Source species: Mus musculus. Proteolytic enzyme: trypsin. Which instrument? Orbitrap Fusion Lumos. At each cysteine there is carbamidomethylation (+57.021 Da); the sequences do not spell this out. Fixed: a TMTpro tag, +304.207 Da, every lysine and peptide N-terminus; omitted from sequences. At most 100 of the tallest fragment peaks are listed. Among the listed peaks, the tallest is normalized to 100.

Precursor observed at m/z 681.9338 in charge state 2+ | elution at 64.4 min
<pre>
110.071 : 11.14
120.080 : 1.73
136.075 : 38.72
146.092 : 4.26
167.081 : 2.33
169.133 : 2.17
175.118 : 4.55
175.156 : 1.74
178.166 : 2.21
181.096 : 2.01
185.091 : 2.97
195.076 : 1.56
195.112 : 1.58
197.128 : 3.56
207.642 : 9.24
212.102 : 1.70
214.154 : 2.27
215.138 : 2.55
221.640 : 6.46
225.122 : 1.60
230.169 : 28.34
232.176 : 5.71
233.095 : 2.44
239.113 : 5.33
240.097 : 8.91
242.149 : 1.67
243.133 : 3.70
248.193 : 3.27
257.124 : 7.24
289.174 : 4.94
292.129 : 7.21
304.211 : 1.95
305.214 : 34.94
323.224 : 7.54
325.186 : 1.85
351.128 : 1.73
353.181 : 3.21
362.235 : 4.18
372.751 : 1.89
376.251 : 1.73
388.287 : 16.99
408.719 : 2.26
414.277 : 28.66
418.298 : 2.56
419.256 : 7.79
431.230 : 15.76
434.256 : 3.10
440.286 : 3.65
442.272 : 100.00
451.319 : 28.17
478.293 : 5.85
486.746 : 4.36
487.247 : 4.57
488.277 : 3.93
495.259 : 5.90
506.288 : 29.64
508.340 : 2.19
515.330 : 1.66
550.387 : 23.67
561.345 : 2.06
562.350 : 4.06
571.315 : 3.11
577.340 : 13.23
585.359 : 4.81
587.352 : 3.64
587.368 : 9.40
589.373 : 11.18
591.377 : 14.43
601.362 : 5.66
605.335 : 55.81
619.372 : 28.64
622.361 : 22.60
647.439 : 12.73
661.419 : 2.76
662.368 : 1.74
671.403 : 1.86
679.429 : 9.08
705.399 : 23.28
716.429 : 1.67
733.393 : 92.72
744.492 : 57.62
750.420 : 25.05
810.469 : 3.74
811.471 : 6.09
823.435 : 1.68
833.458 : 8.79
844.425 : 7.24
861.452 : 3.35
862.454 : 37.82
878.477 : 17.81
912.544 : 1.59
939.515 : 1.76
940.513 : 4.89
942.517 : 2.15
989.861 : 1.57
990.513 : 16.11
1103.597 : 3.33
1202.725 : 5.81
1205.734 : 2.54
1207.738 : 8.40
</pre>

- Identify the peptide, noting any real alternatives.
  GGSLPPVK (99%)

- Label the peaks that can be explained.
  451.319 is y1; 550.387 is y2; 647.439 is y3; 744.492 is y4; 372.751 is y4++; 362.235 is b1; 419.256 is b2; 506.288 is b3; 619.372 is b4; 716.429 is b5; 912.544 is b7; 488.277 is b3-H2O; 601.362 is b4-H2O; 478.293 is a3; 591.377 is a4; 305.214 is whole tag
Looks chimeric with: HYQQQIEMEKV, charge 3, m/z 681.04; its peaks: 605.335 is b2; 679.429 is y3; 733.393 is b3; 810.469 is y4; 861.452 is b4; 939.515 is y5